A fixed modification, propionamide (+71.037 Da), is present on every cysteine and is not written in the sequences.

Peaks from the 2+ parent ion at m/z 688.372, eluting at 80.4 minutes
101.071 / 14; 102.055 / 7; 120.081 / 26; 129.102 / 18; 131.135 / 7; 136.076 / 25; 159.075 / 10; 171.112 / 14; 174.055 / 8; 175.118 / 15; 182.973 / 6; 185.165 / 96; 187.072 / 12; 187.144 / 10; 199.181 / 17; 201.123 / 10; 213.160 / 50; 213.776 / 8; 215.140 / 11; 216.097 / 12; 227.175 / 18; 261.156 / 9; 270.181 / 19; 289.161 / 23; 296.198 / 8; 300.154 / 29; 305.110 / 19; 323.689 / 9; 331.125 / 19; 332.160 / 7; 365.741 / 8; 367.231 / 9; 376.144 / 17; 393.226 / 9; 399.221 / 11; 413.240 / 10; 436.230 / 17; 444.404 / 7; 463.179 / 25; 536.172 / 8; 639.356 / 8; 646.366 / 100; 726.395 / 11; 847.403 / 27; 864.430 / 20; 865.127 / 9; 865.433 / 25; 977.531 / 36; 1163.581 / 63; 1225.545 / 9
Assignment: VLGELW[Dioxidation]PLFGGR
Assignment confidence: 0.90
Could also be: none in contention
PTMs: dioxidation on W6
Chemical formula: C65H98N16O17
Explained intensity: 59%
Bond coverage: 8 of 11
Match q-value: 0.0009
Species: Bos taurus
Neutral mass: 1374.729 Da
Stretches of unproven order: V1-L2, P7-L8
Fragment annotation:
m/z 102.055: immonium E
m/z 120.081: immonium F
m/z 159.075: int(GE-CO)
m/z 171.112: int(LG)
m/z 175.118: y1
m/z 185.165: a2
m/z 187.072: int(GE)
m/z 213.160: b2
m/z 270.181: b3
m/z 289.161: y3
m/z 300.154: int(LGE)
m/z 323.689: y6++
m/z 332.160: int(LW[Dioxidation])
m/z 399.221: b4
m/z 413.240: int(LGEL)
m/z 436.230: y4
m/z 646.366: y6
m/z 847.403: y7-NH3
m/z 864.430: y7
m/z 1163.581: y10

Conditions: Organism of origin: Bos taurus. Digested with trypsin. Instrument: Q Exactive HF.